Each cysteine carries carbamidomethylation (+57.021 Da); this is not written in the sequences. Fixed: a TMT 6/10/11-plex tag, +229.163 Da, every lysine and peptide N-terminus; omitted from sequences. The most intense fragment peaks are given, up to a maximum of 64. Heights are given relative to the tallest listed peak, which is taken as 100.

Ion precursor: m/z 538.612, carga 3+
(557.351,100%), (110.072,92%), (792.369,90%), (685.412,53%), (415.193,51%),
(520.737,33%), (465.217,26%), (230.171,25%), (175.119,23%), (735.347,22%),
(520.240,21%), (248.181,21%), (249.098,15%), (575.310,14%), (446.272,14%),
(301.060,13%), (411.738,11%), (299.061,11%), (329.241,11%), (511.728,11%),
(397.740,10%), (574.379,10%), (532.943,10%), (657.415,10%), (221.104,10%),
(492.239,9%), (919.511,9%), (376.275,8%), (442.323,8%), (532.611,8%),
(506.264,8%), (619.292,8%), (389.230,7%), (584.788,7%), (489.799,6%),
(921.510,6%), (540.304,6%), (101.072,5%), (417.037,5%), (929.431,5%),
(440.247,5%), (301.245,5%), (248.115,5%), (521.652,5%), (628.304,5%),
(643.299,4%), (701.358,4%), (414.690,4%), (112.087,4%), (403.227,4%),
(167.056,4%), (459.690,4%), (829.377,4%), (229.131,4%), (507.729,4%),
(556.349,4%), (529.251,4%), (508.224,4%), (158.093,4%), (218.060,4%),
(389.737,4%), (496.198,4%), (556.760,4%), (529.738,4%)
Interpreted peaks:
mz,ion
175.12,y1
446.27,y4
575.31,y5
735.35,y6
792.37,y7
929.43,y8
465.22,y8 2+
529.25,y9 2+
643.30,y11 2+
329.24,b1
442.32,b2
557.35,b3
685.41,b4
411.74,b5 2+
440.25,b6 2+
584.79,b8 2+
628.30,b9 2+
158.09,y1-NH3
229.13,y2-NH3
520.24,y9-H2O 2+
520.74,y9-NH3 2+
403.23,b5-NH3 2+
619.29,b9-H2O 2+
301.25,a1
657.42,a4
532.61,precursor-H2O 3+
532.94,precursor-NH3 3+
218.06,internal GC
101.07,immonium Q
110.07,immonium H
112.09,immonium R-NH3
230.17,cleaved tag
Proposed sequence: VIDQHGCESIAR, 0.99
Modifications: only the fixed ones | Molecular formula: C64[13C]4H113N20[15N]O22S | Intensity explained: 70% | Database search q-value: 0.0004 | From protein: RILP-like protein 1 (Rilpl1, Q9JJC6) | Position in protein: 41-52 | Observed mass: 1612.814 Da | Order not fixed by the main ion series: I10-A11

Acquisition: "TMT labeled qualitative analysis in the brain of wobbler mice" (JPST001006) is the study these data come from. This one is from Mus musculus. Proteolysis was carried out with trypsin. The spectra were recorded on Q Exactive.